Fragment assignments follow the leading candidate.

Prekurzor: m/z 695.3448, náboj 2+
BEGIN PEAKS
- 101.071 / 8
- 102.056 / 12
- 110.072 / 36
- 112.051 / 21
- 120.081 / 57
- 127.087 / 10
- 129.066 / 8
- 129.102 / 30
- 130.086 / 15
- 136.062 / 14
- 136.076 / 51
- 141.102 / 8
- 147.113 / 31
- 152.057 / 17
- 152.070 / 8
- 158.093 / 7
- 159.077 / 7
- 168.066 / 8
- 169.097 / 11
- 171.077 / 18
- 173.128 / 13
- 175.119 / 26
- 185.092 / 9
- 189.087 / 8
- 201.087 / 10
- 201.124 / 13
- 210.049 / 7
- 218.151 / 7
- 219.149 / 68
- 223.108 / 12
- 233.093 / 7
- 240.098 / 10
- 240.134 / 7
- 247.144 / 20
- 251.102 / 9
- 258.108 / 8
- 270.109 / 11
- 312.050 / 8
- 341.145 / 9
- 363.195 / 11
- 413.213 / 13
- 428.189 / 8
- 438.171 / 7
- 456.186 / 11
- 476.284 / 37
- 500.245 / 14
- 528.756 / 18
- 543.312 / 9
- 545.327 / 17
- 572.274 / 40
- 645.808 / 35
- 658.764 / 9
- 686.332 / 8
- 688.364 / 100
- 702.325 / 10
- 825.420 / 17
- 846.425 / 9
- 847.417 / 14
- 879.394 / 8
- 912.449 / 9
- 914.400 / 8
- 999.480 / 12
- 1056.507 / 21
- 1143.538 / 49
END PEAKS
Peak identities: 175.119 [y1 +R], 363.195 [y3 +ST], 476.284 [y4 +L], 688.364 [y6 +PD], 825.420 [y7 +H], 413.213 [y7 2+], 912.449 [y8 +S], 999.480 [y9 +S], 500.245 [y9 2+], 1056.507 [y10 +G], 528.756 [y10 2+], 1143.538 [y11 +S], 572.274 [y11 2+], 645.808 [y12 2+ +F], 247.144 [b2 +VF], 702.325 [b7], 914.400 [b9 +PD], 158.093 [y1-NH3], 219.149 [a2], 686.332 [parent-H2O 2+], 171.077 [internal ST-H2O], 173.128 [internal LS-CO], 189.087 [internal ST], 201.124 [internal LS], 110.072 [imm(H)], 120.081 [imm(F)]
Likeliest peptide: VFSGSSHPDLSTR
Probability: 0.99
Modified residues: none
Elemental formula: C59H92N18O21
Calculated mass: 1388.6684 Da
Precursor mass error: +4.7 ppm
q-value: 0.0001
Organism: Caenorhabditis elegans
Precursor neutral mass: 1388.675 Da

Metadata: Species listed for the study: Caenorhabditis elegans and Homo sapiens. The digesting enzyme was trypsin. Fragmentation by HCD; spectra measured on Q Exactive HF.